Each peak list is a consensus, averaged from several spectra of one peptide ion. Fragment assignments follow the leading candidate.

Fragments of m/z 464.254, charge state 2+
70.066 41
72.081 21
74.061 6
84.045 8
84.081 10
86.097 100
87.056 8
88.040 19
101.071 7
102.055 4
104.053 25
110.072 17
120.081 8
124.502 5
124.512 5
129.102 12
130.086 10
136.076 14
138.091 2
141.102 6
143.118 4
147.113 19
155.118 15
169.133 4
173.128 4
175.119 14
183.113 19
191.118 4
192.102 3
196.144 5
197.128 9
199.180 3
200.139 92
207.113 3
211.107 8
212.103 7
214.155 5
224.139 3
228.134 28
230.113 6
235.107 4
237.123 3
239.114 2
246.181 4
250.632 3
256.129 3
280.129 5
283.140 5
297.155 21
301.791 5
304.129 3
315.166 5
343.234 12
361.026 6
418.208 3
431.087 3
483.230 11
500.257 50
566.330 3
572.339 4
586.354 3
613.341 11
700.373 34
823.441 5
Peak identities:
ion	m/z
immonium P	70.066
immonium L/I	86.097
a1	87.056
y1	175.119
a2	200.139
b2-NH3	211.107
int PN	212.103
b2	228.134
y4++	250.632
b3-H2O	297.155
b3	315.166
y4-NH3	483.230
y4	500.257
y5	613.341
y6	700.373
ID: NLSLPNNR
Posterior probability: 0.98
Mods: none; Formula: C38H66N14O13; Calculated monoisotopic mass: 926.4934 Da; Explained intensity: 55%; Cleavages seen: 4 of 7; Organism: Escherichia coli

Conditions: Sample origin: Escherichia coli. The technique used to fragment the peptides was HCD.